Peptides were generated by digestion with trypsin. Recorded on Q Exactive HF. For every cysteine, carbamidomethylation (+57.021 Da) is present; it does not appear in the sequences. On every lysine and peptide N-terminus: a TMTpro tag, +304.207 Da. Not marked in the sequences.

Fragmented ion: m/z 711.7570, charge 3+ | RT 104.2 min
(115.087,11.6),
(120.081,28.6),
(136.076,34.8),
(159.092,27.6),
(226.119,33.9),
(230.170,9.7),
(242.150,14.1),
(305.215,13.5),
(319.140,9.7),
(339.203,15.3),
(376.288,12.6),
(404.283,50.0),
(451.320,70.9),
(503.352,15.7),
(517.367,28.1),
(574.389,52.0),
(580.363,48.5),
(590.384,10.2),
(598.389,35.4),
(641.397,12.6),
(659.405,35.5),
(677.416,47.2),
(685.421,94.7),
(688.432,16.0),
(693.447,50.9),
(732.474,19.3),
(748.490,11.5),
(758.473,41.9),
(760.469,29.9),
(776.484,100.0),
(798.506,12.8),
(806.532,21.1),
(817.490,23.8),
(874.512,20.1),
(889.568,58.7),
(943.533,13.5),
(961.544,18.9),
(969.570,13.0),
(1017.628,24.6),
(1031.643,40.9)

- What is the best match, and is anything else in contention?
  VVSSVLQFGNISFK (99%)

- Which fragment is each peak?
  b5 776.484
y3 685.421
y1 451.320
b6 889.568
b1 404.283
b4 677.416
b5-18 758.473
b4-18 659.405
y2 598.389
imm. F 120.081
b7 1017.628
b2 503.352
LQ internal 242.150
cleaved tag 305.215
y6 969.570
y4 798.506
a1 376.288
a5 748.490
b3 590.384
FGN internal 319.140

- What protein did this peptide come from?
  Myosin-10 (Myh10, Q9JLT0), residues 349 to 362; the same sequence is also encoded elsewhere (other genes: 2).

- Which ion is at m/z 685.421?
  mz=685.421; ion=y3; description=the last 3 residues (SFK), charge 1+